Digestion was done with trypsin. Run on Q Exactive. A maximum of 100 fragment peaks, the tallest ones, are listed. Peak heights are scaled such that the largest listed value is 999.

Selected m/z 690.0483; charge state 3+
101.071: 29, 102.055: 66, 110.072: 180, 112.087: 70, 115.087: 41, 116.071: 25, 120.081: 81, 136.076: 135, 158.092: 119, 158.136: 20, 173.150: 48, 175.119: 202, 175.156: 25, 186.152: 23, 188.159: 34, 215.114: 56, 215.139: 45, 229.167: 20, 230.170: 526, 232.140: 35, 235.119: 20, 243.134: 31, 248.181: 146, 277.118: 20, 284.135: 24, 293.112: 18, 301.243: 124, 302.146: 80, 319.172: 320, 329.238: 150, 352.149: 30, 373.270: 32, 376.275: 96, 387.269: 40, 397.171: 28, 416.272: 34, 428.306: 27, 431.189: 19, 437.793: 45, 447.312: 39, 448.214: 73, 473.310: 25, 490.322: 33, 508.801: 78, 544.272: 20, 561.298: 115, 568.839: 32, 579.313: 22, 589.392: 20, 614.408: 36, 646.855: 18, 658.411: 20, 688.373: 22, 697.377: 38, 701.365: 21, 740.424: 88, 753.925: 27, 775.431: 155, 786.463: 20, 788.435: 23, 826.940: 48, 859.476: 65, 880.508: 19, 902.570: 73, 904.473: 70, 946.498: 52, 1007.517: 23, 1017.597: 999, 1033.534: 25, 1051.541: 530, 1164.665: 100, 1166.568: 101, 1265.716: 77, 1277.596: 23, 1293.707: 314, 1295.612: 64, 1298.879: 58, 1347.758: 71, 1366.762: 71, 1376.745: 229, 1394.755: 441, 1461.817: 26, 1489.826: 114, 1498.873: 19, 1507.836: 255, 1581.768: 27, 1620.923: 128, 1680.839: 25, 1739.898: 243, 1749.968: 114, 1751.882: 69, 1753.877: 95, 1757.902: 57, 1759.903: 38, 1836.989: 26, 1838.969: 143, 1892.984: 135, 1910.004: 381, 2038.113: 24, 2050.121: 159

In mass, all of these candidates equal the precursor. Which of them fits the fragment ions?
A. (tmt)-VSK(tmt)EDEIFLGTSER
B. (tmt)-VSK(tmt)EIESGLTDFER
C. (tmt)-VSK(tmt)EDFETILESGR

Option: C; peptide: (tmt)-VSK(tmt)EDFETILESGR.

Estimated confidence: 0.99
Marked peaks: 102.055 -> imm. E, 112.087 -> imm. R-NH3, 120.081 -> imm. F, 158.092 -> y1-NH3, 175.119 -> y1, 215.114 -> y2-NH3, 215.139 -> internal-TI, 230.170 -> intact tag, 232.140 -> y2, 243.134 -> internal-LE, 277.118 -> internal-FE, 301.243 -> a1, 302.146 -> y3-NH3, 319.172 -> y3, 329.238 -> b1, 387.269 -> b3++, 416.272 -> b2, 431.189 -> y4-NH3, 448.214 -> y4, 544.272 -> y5-NH3, 561.298 -> y5, 775.431 -> y7, 826.940 -> y12++, 902.570 -> b4, 904.473 -> y8, 1017.597 -> b5, 1033.534 -> y9-H2O, 1051.541 -> y9, 1164.665 -> b6, 1166.568 -> y10, 1265.716 -> a7, 1277.596 -> y11-H2O, 1293.707 -> b7, 1295.612 -> y11, 1366.762 -> a8, 1376.745 -> b8-H2O, 1394.755 -> b8, 1489.826 -> b9-H2O, 1507.836 -> b9, 1620.923 -> b10, 1739.898 -> y13, 1749.968 -> b11, 1836.989 -> b12